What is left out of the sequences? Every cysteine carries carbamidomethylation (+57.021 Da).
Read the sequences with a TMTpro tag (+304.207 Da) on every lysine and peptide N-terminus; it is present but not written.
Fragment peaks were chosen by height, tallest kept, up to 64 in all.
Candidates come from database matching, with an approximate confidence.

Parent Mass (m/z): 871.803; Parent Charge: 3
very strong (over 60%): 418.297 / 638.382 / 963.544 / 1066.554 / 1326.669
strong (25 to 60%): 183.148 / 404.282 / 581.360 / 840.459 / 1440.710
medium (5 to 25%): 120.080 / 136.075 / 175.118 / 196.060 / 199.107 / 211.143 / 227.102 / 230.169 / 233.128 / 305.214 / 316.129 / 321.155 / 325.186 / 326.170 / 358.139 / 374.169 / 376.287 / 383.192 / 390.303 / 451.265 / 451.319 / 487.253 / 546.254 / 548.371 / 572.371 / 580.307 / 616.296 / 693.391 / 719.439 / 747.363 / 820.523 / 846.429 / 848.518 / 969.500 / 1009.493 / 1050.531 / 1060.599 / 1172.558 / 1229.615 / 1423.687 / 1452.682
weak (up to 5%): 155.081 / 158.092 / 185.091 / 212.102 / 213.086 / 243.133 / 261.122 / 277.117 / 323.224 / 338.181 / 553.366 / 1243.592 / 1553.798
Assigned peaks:
175.12: y1 +R
338.18: y2 +Y
451.27: y3 +L
580.31: y4 +E
693.39: y5 +L
840.46: y6 +F
969.50: y7 +E
1066.55: y8 +P
1229.62: y9 +Y
1326.67: y10 +P
1440.71: y11 +N
1553.80: y12 +I
418.30: b1 +I
581.36: b2 +Y
638.38: b3 +G
848.52: b5 +PL
963.54: b6 +D
1060.60: b7 +P
158.09: y1-17
321.16: y2-17
1423.69: y11-17
390.30: a1
553.37: a2
820.52: a5
155.08: GP internal
183.15: PL-28 internal
185.09: DP-28 internal
199.11: PE-28 internal
211.14: PL internal
212.10: NP internal
213.09: DP internal
227.10: PE internal
233.13: PY-28 internal
243.13: LE internal
261.12: PY internal
277.12: EF internal
325.19: PIN internal
326.17: PLD internal
374.17: PEF internal
383.19: GPLD internal
487.25: PEFL internal
616.30: PEFLE internal
120.08: imm. F
136.08: imm. Y
305.21: cleaved tag
Peptide: IYGPLDPINPYPEFLELYR
Match confidence: secure
Intensity explained: 85%
Bond coverage: 17 of 18
Protein match: Mesoderm-specific transcript protein (Mest, Q07646)
Residues: 279-297
Species: Mus musculus
Stretches of unproven order: P4-L5

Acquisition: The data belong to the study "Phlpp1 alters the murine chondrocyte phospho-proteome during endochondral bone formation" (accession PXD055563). Source organism: Mus musculus. Recorded for this sample: material: chondrocytes; extract: total protein (unenriched); fraction: 10. The enzyme used for digestion was trypsin. MS used: Orbitrap Fusion Lumos.